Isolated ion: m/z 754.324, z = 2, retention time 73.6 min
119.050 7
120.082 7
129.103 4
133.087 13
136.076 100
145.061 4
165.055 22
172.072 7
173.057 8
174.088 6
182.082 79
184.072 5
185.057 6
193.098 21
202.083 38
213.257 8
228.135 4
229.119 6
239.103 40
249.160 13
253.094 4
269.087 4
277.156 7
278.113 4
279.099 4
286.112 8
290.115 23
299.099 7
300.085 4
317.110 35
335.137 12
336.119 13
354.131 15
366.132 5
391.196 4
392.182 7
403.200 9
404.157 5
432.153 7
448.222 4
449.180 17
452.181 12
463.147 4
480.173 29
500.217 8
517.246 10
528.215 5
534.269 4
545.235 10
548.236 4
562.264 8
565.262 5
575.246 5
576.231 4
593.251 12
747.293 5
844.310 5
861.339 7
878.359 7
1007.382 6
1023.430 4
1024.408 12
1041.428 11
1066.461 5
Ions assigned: 182.082 y1 +Y | 239.103 y2 +G | 354.131 y3 +D | 202.083 b2 +NS | 317.110 b3 +D | 480.173 b4 +Y | 878.359 b8 | 1041.428 b9 +Y | 336.119 y3-H2O | 184.072 b2-H2O | 185.057 b2-NH3 | 299.099 b3-H2O | 300.085 b3-NH3 | 463.147 b4-NH3 | 575.246 b5-H2O | 576.231 b5-NH3 | 747.293 b7-NH3 | 861.339 b8-NH3 | 1024.408 b9-NH3 | 174.088 a2 | 452.181 a4 | 145.061 internal-DG-CO | 172.072 internal-NG | 173.057 internal-DG | 228.135 internal-IN | 229.119 internal-ID | 249.160 internal-YI-CO | 277.156 internal-YI | 278.113 internal-NY | 279.099 internal-DY | 335.137 internal-GNY | 366.132 internal-SDY | 391.196 internal-YIN | 392.182 internal-DYI | 448.222 internal-YING | 449.180 internal-NGNY | 136.076 immonium Y
Matches:
  NSDYINGNYIDGY, 99%
Formula: C66H90N16O25
Intensity explained: 71%
Protein match: Receptor-type tyrosine-protein phosphatase mu (PTPRM, P28827)
Position in protein: 950-962

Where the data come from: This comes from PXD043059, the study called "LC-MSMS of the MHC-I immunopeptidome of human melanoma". Derived from Homo sapiens. No protease was added before measurement. The spectra were recorded on orbitrap.